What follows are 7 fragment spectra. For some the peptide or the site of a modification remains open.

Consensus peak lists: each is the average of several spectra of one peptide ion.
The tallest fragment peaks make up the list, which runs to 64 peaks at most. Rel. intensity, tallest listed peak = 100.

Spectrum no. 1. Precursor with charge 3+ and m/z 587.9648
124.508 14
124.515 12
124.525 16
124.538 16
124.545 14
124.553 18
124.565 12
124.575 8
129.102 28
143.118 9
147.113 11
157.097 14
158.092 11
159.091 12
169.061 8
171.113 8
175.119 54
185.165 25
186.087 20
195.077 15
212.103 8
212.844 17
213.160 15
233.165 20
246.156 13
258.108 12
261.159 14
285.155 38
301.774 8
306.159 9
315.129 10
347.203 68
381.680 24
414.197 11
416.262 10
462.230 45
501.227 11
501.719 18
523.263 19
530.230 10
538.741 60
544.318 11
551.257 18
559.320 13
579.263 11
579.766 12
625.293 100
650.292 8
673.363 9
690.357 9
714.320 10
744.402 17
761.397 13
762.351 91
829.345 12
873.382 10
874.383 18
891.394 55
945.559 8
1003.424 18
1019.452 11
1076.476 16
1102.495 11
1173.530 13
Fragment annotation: 175.119 -> y1+, 185.165 -> a2+, 213.160 -> b2+, 559.320 -> y5+, 761.397 -> y7+, 158.092 -> y1-NH3+, 690.357 -> y6+
Best match: LVASGADTQSAAMALAER
Confidence: very likely, 90%
Modifications: none; Elemental formula: C72H124N22O27S; Monoisotopic mass: 1760.8727 Da; Species: Escherichia coli

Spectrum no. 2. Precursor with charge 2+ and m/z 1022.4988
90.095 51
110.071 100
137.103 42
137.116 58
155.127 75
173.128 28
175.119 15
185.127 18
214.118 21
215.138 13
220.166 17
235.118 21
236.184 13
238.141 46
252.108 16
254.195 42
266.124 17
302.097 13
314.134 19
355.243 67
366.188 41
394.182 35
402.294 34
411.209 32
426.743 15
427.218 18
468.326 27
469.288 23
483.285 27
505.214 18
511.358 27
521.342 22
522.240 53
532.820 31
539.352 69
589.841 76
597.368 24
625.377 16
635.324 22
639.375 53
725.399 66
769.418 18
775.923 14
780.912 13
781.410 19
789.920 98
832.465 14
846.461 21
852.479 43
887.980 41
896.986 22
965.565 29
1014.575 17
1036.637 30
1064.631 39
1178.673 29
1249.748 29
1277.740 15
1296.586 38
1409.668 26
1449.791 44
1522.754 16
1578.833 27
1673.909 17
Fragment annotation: 110.071 -> immonium H, 522.240 -> b5+, 366.188 -> a4+, 1296.586 -> y12+, 394.182 -> b4+, 1409.668 -> y13+, 635.324 -> b6+, 185.127 -> y1+, 505.214 -> b5-NH3+, 1522.754 -> y14+
Best match: AANHQIIGSSQMYATAQSR[Label:13C(6)15N(4)]
Confidence: very likely, 90%
Modifications: a heavy SILAC label on R19; Elemental formula: C78[13C]6H136N24[15N]4O29S; Monoisotopic mass: 2042.9831 Da; Species: Escherichia coli

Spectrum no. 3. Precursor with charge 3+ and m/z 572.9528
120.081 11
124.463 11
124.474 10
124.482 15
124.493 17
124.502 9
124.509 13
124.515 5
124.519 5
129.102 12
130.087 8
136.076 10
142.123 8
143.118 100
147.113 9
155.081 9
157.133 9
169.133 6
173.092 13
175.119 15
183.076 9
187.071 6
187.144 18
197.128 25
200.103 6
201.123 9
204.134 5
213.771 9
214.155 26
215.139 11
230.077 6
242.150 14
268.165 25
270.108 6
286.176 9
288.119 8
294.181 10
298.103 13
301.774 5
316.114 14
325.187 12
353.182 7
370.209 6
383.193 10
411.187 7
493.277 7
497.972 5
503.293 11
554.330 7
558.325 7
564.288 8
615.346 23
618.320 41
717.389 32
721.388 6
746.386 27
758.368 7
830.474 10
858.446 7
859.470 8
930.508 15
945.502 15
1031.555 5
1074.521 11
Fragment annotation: 129.102 -> y1-H2O+, 215.139 -> a2+, 120.081 -> immonium F, 1074.521 -> y9+, 294.181 -> y2+, 147.113 -> y1+, 130.087 -> y1-NH3+, 411.187 -> b4-H2O+, 858.446 -> y7+, 493.277 -> y4+, 721.388 -> y6+
Best match: [Carboxymethyl]-LAGETLSEHEVAQFK
Confidence: very likely, 90%
Modifications: carboxymethylation on the N-terminus; Elemental formula: C75H117N19O27; Monoisotopic mass: 1715.8366 Da; Species: Escherichia coli

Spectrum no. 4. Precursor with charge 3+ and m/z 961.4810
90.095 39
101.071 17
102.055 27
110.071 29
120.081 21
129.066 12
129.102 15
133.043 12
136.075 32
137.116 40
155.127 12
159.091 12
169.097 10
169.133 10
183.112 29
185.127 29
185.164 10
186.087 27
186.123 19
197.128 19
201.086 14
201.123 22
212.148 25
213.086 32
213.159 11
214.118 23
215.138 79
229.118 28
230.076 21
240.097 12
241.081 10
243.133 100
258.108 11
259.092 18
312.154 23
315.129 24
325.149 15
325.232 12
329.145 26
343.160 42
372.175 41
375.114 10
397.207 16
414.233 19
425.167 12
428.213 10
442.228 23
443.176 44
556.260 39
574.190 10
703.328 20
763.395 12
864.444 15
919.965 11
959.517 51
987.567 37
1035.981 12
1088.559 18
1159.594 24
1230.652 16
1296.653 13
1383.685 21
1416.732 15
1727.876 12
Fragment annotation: 243.133 -> b2+, 215.138 -> a2+, 343.160 -> int. EVN, 372.175 -> b3+, 137.116 -> y1-H2O+, 987.567 -> y9+, 102.055 -> immonium E, 212.148 -> y2+, 315.129 -> int. NAE, 312.154 -> int. PDV, 101.071 -> immonium Q, 1230.652 -> y11+, 864.444 -> y15++, 1416.732 -> y12+, 325.149 -> int. EVN-H2O, 1727.876 -> y15+, 155.127 -> y1+, 325.232 -> y3+, 159.091 -> immonium W, 919.965 -> y16-NH3++, 428.213 -> int. NAEL
Best match: LEEVNAELEQPDVWNEPER[Label:13C(6)15N(4)]AQALGK[Label:13C(6)15N(2)]
Confidence: very likely, 90%
Modifications: a heavy SILAC label on R19 and a heavy SILAC label on K25; Elemental formula: C112[13C]12H194N28[15N]6O44; Monoisotopic mass: 2881.4213 Da; Species: Escherichia coli

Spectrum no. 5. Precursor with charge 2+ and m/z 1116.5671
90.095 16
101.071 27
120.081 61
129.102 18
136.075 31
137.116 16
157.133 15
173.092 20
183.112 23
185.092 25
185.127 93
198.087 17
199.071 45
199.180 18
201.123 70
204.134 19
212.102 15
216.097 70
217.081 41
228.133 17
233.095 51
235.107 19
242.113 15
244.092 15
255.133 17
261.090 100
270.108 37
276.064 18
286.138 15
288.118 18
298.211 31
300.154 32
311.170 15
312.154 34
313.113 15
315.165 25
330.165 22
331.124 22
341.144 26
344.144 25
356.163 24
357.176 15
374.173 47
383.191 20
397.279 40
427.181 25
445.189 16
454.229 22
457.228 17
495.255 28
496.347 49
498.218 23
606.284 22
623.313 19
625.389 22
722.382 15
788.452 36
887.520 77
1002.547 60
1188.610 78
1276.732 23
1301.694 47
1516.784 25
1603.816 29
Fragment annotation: 185.127 -> y1+, 1188.610 -> y10+, 887.520 -> y7+, 201.123 -> a2+, 1002.547 -> y8+, 496.347 -> y4+, 1301.694 -> y11+, 397.279 -> y3+, 270.108 -> int. DTA-H2O, 788.452 -> y6+, 312.154 -> int. LDT-H2O, 300.154 -> int. LAD, 136.075 -> immonium Y, 298.211 -> y2+, 1603.816 -> y14+, 101.071 -> immonium Q, 1516.784 -> y13+, 344.144 -> int. DLD, 330.165 -> int. LDT, 625.389 -> y5+, 288.118 -> int. DTA, 457.228 -> b4+, 445.189 -> int. DLDT
Best match: LDLDTASSQLADDVYEVVLR[Label:13C(6)15N(4)]
Confidence: near certain, 99%
Modifications: a heavy SILAC label on R20; Elemental formula: C90[13C]6H156N20[15N]4O36; Monoisotopic mass: 2231.1197 Da; Species: Escherichia coli

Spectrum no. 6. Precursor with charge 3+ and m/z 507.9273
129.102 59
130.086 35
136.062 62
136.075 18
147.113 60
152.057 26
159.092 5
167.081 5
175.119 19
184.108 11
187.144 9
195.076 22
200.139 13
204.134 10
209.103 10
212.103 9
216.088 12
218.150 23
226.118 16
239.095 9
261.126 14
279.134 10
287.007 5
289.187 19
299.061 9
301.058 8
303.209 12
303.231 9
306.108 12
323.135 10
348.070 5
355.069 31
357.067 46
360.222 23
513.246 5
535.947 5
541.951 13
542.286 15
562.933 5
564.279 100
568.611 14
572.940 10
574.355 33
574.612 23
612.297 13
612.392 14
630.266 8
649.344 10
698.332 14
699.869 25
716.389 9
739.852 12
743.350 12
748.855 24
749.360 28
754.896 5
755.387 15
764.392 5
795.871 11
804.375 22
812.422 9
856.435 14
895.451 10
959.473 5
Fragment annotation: 147.113 -> y1+, 129.102 -> y1-H2O+, 130.086 -> y1-NH3+, 574.355 -> y6+, 218.150 -> y2+, 360.222 -> y4+, 195.076 -> b2-NH3+, 289.187 -> y3+, 200.139 -> y2-H2O+, 184.108 -> a2+, 323.135 -> b3-NH3+, 212.103 -> b2+
Best match: NPQT[Phospho]GKEITIAAAK
Confidence: likely, 80%
Not ruled out: NPQTGKEIT[Phospho]IAAAK [long shot, 10%]
The fragments leave the site open.
Species: Escherichia coli

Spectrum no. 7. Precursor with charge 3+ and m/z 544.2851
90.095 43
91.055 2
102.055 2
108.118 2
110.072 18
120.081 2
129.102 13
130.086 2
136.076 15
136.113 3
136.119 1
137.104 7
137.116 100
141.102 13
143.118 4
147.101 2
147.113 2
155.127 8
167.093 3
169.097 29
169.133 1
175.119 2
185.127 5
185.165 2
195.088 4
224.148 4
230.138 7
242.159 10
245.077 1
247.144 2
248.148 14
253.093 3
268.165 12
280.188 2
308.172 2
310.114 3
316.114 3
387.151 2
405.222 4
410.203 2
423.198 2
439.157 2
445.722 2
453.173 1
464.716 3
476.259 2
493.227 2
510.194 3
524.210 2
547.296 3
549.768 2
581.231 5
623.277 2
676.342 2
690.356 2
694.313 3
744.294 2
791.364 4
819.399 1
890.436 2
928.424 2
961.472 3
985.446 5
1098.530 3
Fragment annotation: 137.116 -> y1-H2O+, 110.072 -> immonium H, 136.076 -> immonium Y, 248.148 -> b2-H2O+, 268.165 -> int. PAV, 242.159 -> y2+, 155.127 -> y1+, 985.446 -> y9+, 791.364 -> y7+, 405.222 -> y3+, 224.148 -> y2-H2O+, 310.114 -> int. GHD, 1098.530 -> y10+, 316.114 -> int. DEA, 464.716 -> y8++, 547.296 -> y5+, 476.259 -> y4+, 676.342 -> y6+, 493.227 -> y9++, 102.055 -> a1+, 549.768 -> y10++, 928.424 -> y8+, 387.151 -> int. DEAA, 439.157 -> int. GHDE, 423.198 -> int. LGHD, 308.172 -> int. LGH, 453.173 -> int. HDEA
Best match: EK[Label:13C(6)15N(2)]PAVLGHDEAAYSK[Label:13C(6)15N(2)]
Confidence: near certain, 99%
Modifications: a heavy SILAC label on K2 and a heavy SILAC label on K15; Elemental formula: C59[13C]12H111N15[15N]4O24; Monoisotopic mass: 1629.8333 Da; Species: Escherichia coli

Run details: organism=Escherichia coli. Frag. method: HCD.